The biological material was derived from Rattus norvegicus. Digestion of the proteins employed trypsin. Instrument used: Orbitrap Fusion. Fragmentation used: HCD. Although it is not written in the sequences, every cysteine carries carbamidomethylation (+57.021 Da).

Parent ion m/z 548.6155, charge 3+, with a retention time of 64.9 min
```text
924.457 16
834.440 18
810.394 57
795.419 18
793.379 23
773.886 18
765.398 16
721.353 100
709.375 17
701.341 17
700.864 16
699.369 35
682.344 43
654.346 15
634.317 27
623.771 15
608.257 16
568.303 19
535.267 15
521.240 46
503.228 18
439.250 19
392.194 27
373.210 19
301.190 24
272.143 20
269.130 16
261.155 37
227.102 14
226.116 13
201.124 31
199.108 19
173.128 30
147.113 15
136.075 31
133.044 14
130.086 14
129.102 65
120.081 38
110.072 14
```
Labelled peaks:
m/z 147.113: y1 +K
m/z 261.155: y2 +N
m/z 392.194: y3 +M
m/z 521.240: y4 +E
m/z 634.317: y5 +L
m/z 721.353: y6 +S
m/z 834.440: y7 +L
m/z 439.250: b4
m/z 568.303: b5 +E
m/z 682.344: b6 +N
m/z 810.394: b7 +Q
m/z 129.102: y1-H2O
m/z 130.086: y1-NH3
m/z 503.228: y4-H2O
m/z 793.379: b7-NH3
m/z 654.346: a6
m/z 173.128: int. LS-CO
m/z 201.124: int. LS
Putative IDs:
1) LPIDENQLSLEMNK [almost certain]
PTMs: none; Theoretical neutral mass: 1642.8236 Da; Precursor mass error: +0.6 ppm; Share of listed intensity explained: 59%; Protein match: Neprilysin (Mme, P07861); Precursor neutral mass: 1642.825 Da; Stretches of unproven order: L1-D4